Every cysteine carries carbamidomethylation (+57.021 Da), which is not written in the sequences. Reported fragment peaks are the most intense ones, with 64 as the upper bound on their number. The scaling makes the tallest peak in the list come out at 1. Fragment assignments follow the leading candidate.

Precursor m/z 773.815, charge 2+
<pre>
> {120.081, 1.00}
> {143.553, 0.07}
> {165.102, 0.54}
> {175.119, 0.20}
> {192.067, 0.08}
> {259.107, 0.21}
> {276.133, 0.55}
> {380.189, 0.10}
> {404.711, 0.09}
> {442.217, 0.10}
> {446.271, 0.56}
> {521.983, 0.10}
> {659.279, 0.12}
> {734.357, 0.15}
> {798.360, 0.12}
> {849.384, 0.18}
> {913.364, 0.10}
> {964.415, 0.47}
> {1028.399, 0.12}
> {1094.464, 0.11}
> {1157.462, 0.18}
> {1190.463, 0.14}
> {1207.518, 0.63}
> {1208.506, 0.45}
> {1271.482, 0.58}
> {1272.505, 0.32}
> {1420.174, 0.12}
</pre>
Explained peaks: 175.119 is y1 +R; 798.360 is y6; 1028.399 is y8 +DD; 1157.462 is y9 +E; 1271.482 is y10 +N; 276.133 is b2 +FQ; 734.357 is y6-64; 849.384 is y7-64; 964.415 is y8-64; 259.107 is b2-17; 120.081 is F immonium
Likeliest peptide: FQNEDDNSM[+15.9949]FQR, probable, 90%
Modifications: oxidation on M9
Molecular formula: C63H91N19O25S
Bonds covered: 5 of 11
From protein: Solute carrier family 12 member 9 (LOC113496262, A0A7E5VSC7)
Residues: 850-861
Species: Trichoplusia ni
Order not shown by the fragments: F1-Q2, N7-Q11

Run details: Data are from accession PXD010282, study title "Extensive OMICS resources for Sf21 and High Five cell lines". The study covers Spodoptera frugiperda and Trichoplusia ni. Sample conditions: strain: High Five; material: cells; extract: tryptic peptides, high pH reversed-phase prefractionated; method: MaxQuant Andromeda peak list, HCD FTMS. The digesting enzyme was trypsin. Fragment peaks have been charge-reduced to 1+ wherever their charge could be determined.